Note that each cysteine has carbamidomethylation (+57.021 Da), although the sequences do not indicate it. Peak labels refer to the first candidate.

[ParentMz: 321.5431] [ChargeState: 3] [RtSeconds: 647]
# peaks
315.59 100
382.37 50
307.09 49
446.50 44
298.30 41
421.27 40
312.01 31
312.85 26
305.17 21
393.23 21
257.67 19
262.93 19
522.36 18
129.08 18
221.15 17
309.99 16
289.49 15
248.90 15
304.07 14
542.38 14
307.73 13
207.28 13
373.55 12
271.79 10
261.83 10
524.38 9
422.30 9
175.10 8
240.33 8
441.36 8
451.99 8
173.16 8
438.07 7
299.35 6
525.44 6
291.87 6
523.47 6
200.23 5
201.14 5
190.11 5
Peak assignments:
315.59  prec-H2O+++
382.37  y6++
446.50  y7++
298.30  y7+++
421.27  y3+
305.17  y2-NH3+
262.93  b5-H2O++
522.36  y4+
221.15  b4++
542.38  b5+
271.79  b5++
261.83  y4++
524.38  b5-H2O+
422.30  y3+ 13C
175.10  y1+
441.36  b4+
523.47  y4+ 13C
200.23  b2+
Assignment: AKKITVFR (firm, 99%)
Theoretical neutral mass: 961.6073 Da | Precursor error: +0.2 ppm | Share of listed intensity explained: 57% | Bonds covered: 5 of 7 | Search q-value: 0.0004 | Protein's organism: Bacillus subtilis | Stretches of unproven order: K3-I4, V6-F7

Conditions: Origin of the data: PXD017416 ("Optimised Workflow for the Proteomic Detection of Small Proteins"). Organism of origin: Bacillus subtilis subsp. subtilis str. 168. Sample details: strain: 168 trp+; material: cells (intracellular proteins); extract: Arg-C digest; method: LTQ Orbitrap Elite, CID. Fragmentation method: CID. Fragments were measured at unit resolution, so match them within 0.5 m/z.